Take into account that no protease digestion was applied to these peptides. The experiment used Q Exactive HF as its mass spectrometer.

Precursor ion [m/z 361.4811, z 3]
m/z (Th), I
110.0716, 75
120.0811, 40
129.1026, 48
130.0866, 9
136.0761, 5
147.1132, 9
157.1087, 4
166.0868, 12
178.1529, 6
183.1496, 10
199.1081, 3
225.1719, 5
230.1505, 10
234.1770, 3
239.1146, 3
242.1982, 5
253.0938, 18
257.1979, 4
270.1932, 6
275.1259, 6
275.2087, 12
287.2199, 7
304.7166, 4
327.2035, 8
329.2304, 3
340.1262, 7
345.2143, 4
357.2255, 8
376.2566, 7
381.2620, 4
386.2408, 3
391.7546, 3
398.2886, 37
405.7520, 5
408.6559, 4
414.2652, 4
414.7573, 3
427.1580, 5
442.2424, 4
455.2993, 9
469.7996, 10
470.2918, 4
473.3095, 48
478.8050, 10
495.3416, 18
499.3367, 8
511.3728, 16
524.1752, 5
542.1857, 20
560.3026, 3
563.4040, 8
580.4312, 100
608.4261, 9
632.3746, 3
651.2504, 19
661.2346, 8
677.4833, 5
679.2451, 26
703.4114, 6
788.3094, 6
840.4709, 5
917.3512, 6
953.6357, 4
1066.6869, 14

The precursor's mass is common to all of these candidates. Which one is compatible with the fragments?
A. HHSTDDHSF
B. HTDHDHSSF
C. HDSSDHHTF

The answer is C, HDSSDHHTF. Ion types: b and y; matched: 3 for A, 3 for B and 8 for C.

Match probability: 99%
Labelled peaks: 110.0716 (H immonium); 120.0811 (F immonium); 166.0868 (y1+); 253.0938 (b2+); 340.1262 (b3+); 408.6559 (b7++); 427.1580 (b4+); 524.1752 (b5-H2O+); 542.1857 (b5+); 651.2504 (a6+); 661.2346 (b6-H2O+); 679.2451 (b6+); 917.3512 (b8+)
Apparently also in the isolation window: RIKPLPTKK, charge 3, m/z 360.91; its peaks: 147.1132 (y1+); 270.1932 (b2+); 275.2087 (y2+); 376.2566 (y3+); 398.2886 (b3+); 473.3095 (y4+); 495.3416 (b4+); 608.4261 (b5+)